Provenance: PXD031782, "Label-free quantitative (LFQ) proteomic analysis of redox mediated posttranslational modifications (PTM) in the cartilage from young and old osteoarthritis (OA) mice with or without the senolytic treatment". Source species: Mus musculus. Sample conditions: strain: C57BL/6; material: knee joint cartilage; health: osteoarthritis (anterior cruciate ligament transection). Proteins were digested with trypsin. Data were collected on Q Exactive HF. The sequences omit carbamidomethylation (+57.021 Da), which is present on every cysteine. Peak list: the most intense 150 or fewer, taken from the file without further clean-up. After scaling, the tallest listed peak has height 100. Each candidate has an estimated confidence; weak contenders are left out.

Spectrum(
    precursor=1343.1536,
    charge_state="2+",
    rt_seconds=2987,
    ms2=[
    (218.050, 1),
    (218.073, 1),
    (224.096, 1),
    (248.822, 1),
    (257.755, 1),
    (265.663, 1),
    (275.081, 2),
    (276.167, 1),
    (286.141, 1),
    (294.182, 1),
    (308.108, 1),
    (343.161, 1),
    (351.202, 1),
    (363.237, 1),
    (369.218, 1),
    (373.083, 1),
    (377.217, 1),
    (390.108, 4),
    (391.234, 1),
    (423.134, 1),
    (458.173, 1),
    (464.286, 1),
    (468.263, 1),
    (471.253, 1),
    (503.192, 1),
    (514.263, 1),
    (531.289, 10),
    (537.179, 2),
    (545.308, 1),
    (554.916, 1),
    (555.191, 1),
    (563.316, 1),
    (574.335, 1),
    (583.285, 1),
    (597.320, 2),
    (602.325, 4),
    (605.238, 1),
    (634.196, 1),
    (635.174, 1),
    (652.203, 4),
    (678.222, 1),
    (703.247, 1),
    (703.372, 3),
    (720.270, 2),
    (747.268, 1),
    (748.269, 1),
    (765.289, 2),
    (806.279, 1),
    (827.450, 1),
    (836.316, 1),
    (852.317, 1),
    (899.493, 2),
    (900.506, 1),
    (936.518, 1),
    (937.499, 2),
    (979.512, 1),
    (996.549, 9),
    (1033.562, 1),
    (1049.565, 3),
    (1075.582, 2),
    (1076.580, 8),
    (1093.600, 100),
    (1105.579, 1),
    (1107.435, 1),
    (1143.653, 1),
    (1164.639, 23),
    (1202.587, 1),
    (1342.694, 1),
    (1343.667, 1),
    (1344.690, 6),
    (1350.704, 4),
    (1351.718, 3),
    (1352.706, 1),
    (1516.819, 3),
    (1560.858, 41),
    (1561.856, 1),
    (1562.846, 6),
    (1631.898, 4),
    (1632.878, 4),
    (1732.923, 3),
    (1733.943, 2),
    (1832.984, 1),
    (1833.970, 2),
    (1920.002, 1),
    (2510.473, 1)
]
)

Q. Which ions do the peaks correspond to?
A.
CN internal: 275.081
y2: 276.167
PPV internal: 294.182
FC internal: 308.108
NDL internal: 343.161
y3: 377.217
CND internal: 390.108
PPPV internal: 391.234
b3: 423.134
APLW internal: 468.263
CNDL internal: 503.192
y5-NH3: 514.263
y5: 531.289
b4: 537.179
PPPVTA internal: 563.316
y6: 602.325
b5-H2O: 634.196
b5-NH3: 635.174
b5: 652.203
y7: 703.372
b6-H2O: 747.268
b6-NH3: 748.269
b6: 765.289
b7: 852.317
y9: 899.493
y10-NH3: 979.512
y10: 996.549
y11-H2O: 1075.582
y11-NH3: 1076.580
y11: 1093.600
b10-H2O: 1107.435
y12: 1164.639
y13: 1350.704
y13 isotope: 1351.718
y15: 1560.858
y15 isotope: 1561.856
y16: 1631.898
y17: 1732.923
y18: 1833.970

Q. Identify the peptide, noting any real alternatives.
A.
- DFCNDLSTTAPLWAPPPVTAPGTTR 99%

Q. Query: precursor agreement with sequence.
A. The calculated m/z is 1343.1525, so the error is +0.8 ppm.